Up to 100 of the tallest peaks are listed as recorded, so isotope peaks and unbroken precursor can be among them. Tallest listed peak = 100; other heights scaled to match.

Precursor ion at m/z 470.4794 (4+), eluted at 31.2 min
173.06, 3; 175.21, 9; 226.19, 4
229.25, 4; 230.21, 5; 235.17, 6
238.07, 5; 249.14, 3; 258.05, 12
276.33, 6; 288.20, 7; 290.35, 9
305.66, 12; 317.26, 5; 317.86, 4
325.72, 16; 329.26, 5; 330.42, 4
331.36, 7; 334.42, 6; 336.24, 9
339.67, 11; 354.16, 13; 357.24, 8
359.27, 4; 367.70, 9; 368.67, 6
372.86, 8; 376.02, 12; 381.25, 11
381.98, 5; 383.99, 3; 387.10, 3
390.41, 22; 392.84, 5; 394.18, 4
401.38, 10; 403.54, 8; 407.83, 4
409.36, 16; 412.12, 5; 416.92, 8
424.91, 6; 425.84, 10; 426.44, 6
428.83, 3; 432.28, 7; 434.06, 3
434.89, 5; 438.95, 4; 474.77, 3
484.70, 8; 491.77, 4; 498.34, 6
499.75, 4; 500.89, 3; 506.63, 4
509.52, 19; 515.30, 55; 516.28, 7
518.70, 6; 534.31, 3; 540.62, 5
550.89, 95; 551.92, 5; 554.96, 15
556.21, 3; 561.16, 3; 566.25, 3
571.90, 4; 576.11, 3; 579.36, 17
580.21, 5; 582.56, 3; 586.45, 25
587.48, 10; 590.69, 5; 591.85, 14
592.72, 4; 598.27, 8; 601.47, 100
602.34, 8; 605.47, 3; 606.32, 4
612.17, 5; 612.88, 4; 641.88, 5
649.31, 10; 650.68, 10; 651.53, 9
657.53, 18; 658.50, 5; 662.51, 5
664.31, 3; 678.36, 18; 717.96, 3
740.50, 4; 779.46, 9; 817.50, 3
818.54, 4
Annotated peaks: y1 +R = 175.21; y4 +PWK = 586.45; y5 +A = 657.53; y6 +C(cam) = 817.50; y6++ = 409.36; y8++ +DP = 515.30; y9++ +A = 550.89; y10++ +T = 601.47; y13+++ +PQV = 509.52; b3 +SEH = 354.16; b5 +PQ = 579.36; b5++ = 290.35; b6 +V = 678.36; b6++ = 339.67; b7 +T = 779.46; b7++ = 390.41; b8++ +A = 425.84; b3-H2O = 336.24; b8-H2O++ = 416.92; b5 13C = 580.21; y4 13C = 587.48; y5 13C = 658.50
Candidate sequences:
1. SEHPQVTADPC(cam)APWKR (confidence 0.99)
Molecular formula: C81H123N25O25S | Monoisotopic mass: 1877.8843 Da | Share of listed intensity explained: 52%

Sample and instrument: organism=Sus scrofa domesticus. Experimental condition: strain: Pietrain; material: epididymal spermatozoa; health: mature fertile; fraction: gel band 17; extract: SDS extraction, SDS-PAGE in-gel tryptic digest. Protease used: trypsin. The measurements used LTQ Orbitrap Velos as the mass spectrometer and CID for fragmentation. Fragment tolerance: 0.5 m/z.